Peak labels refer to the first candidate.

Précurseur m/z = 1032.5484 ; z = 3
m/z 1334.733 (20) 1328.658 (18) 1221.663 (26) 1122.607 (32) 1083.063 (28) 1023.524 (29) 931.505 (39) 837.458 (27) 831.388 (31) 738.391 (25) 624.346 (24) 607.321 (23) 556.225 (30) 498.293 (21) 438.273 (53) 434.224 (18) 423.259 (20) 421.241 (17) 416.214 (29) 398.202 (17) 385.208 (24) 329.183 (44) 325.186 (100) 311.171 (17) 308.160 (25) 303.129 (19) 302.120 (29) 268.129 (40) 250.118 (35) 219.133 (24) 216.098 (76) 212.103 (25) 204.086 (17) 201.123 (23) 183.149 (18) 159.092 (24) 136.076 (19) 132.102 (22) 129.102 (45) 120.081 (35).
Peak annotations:
132.102  y_1 +L
219.133  y_2 +S
434.224  y_4 +SQ
931.505  y_9
212.103  b_2 +NP
325.186  b_3 +I
438.273  b_4 +L
624.346  b_5 +W
738.391  b_6 +N
837.458  b_7 +V
1023.524  b_9 +AD
1221.663  b_11 +VV
1334.733  b_12 +I
1083.063  b_19²⁺
201.123  y_2-H2O
329.183  y_3-H2O
416.214  y_4-H2O
308.160  b_3-NH3
421.241  b_4-NH3
607.321  b_5-NH3
216.098  internal SQ
303.129  internal SQS
385.208  internal VADV
498.293  internal PSTVL
556.225  internal PEEEA
120.081  immonium F
159.092  immonium W
Proposed sequence: NPILWNVADVVIKFPEEEAPSTVLSQSL [0.99]
Formula: C142H223N33O44
Monoisotopic mass: 3094.6227 Da
Explained intensity: 72%
Bonds covered: 13 of 27
Observed mass: 3094.623 Da
Specificity: one end was not made by the enzyme

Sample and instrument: The sample was taken from Mus musculus. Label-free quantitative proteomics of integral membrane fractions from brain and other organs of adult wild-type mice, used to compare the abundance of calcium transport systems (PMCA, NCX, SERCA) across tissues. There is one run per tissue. The digestion used trypsin.